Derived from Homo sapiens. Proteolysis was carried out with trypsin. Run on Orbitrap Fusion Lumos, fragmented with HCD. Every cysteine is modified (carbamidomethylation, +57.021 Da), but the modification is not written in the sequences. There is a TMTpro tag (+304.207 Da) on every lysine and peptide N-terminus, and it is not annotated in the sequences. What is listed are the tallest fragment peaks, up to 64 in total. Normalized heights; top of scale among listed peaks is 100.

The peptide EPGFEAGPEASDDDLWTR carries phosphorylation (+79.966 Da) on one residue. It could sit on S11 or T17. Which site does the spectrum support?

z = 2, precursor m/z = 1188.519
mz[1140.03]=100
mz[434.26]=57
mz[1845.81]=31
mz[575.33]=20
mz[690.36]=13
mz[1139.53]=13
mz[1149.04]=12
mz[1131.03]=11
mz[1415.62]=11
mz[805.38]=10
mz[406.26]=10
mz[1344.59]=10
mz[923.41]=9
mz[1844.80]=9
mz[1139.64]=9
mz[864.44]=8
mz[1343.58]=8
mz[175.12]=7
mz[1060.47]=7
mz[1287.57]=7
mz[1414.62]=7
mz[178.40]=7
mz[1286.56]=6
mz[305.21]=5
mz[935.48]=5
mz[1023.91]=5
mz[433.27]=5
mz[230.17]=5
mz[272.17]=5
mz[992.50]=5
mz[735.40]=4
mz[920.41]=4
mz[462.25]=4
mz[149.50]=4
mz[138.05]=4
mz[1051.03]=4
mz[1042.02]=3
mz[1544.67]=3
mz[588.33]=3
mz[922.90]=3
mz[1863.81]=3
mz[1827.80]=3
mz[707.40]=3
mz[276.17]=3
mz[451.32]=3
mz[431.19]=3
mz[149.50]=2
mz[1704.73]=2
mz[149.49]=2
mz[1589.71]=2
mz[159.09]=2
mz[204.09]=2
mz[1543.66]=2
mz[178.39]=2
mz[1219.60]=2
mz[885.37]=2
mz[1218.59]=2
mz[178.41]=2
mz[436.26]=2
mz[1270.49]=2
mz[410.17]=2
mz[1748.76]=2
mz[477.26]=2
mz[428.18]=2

Putting the modification on S11 matches y4 at 575.33, y5 at 690.36 and y6 at 805.38; putting it on T17 does not. Answer: S11 (EPGFEAGPEAS(+79.97)DDDLWTR).

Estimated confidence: 0.99
Peak labels: 175.12 y1; 276.17 y2; 462.25 y3; 575.33 y4; 690.36 y5; 805.38 y6; 920.41 y7; 434.26 b1; 588.33 b3; 735.40 b4; 864.44 b5; 935.48 b6; 992.50 b7; 1218.59 b9; 1060.47 y9-H3PO4; 1286.56 y11-H3PO4; 1343.58 y12-H3PO4; 1414.62 y13-H3PO4; 1543.66 y14-H3PO4; 1844.80 y17-H3PO4; 922.90 y17-H3PO4²⁺; 406.26 a1; 707.40 a4; 1139.53 parent-H3PO4²⁺; 431.19 internal-PGFE; 159.09 imm W; 305.21 cleaved tag; 1219.60 b9 M+1; 1287.57 y11-H3PO4 M+1; 1344.59 y12-H3PO4 M+1; 1415.62 y13-H3PO4 M+1; 1544.67 y14-H3PO4 M+1